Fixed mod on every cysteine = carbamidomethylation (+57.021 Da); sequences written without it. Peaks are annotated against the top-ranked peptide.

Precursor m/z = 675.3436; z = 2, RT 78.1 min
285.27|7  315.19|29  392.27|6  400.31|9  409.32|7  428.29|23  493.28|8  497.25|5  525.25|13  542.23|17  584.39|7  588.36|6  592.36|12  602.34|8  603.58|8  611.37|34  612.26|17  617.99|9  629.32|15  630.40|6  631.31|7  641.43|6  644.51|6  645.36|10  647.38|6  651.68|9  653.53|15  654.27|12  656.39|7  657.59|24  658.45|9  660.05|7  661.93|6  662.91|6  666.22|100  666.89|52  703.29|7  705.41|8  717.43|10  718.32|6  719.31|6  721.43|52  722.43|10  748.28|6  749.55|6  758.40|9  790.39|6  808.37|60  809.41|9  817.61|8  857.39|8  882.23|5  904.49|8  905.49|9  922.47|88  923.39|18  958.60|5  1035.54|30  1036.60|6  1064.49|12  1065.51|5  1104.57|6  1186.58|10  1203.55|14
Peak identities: 409.32 y3 +YVK | 721.43 y6 +PNT | 808.37 y7 +S | 922.47 y8 +N | 1035.54 y9 +L | 611.37 y10^2+ +W | 315.19 b3 +AGW | 428.29 b4 +L | 542.23 b5 +N | 629.32 b6 +S | 1104.57 b10 | 1203.55 b11 +V | 392.27 y3-NH3 | 493.28 y4-NH3 | 703.29 y6-H2O | 790.39 y7-H2O | 904.49 y8-H2O | 905.49 y8-NH3 | 525.25 b5-NH3 | 1186.58 b11-NH3 | 400.31 a4 | 666.22 parent-H2O^2+ | 630.40 b6 13C | 722.43 y6 13C | 809.41 y7 13C | 923.39 y8 13C | 1036.60 y9 13C
Sequences that fit:
#1 AGWLNSPNTYVK: 99%
Formula: C62H92N16O18
Monoisotopic mass: 1348.6776 Da
Precursor error: -3.6 ppm
Share of listed intensity explained: 63%
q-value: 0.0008
Measured neutral mass: 1348.673 Da
Order not fixed by the main ion series: A1-G2, P7-T9

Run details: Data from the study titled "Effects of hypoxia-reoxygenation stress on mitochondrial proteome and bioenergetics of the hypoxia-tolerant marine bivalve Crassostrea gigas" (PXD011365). Organism: Magallana gigas. Sample details: material: gill mitochondria; extract: phosphoprotein-enriched mitochondrial proteins. Cleavage enzyme: trypsin. Fragmentation | CID. Fragments were measured at unit resolution, so match them within 0.5 m/z.